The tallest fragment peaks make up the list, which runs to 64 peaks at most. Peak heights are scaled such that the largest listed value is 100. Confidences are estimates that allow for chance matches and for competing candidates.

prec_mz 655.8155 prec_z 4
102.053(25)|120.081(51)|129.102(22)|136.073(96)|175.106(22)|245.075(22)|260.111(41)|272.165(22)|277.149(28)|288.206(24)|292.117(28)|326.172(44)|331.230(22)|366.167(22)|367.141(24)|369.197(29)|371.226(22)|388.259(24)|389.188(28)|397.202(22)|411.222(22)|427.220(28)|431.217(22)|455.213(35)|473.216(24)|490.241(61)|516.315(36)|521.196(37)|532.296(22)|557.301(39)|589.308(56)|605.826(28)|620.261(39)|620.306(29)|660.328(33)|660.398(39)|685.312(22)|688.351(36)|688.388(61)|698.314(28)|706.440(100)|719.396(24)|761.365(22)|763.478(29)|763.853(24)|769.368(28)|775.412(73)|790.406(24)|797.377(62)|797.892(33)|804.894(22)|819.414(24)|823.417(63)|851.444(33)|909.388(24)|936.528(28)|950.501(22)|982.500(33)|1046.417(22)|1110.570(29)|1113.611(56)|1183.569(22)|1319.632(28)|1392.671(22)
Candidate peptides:
* RGFEVVYM[+15.9949]TEPIDEYC[+57.0215]VQQLK	very likely
Molecular formula: C116H178N28O37S2; Explained intensity: 32%; Bonds covered: 9 of 20; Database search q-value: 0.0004; Protein match: Heat shock protein HSP 90-beta (HSP90AB1, P08238); Order not shown by the fragments: R1-E4, M8-T9, P11-Y15, C16-V17, Q19-K21
Fragment ions:
  120.081 F immonium
  129.102 y1-H2O
  136.073 Y immonium
  326.172 int PID
  371.226 y3-NH3
  388.259 y3
  455.213 int EPID
  473.216 b4-NH3
  490.241 b4
  516.315 y4
  589.308 b5
  688.388 b6
  761.365 y12++
  775.412 y6
  851.444 b7
  1392.671 y11

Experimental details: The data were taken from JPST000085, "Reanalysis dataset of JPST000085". Derived from Homo sapiens. The sample: strain: 585A1 induced pluripotent stem cell line; material: cells. Proteins were digested with trypsin. Which instrument? TripleTOF 5600.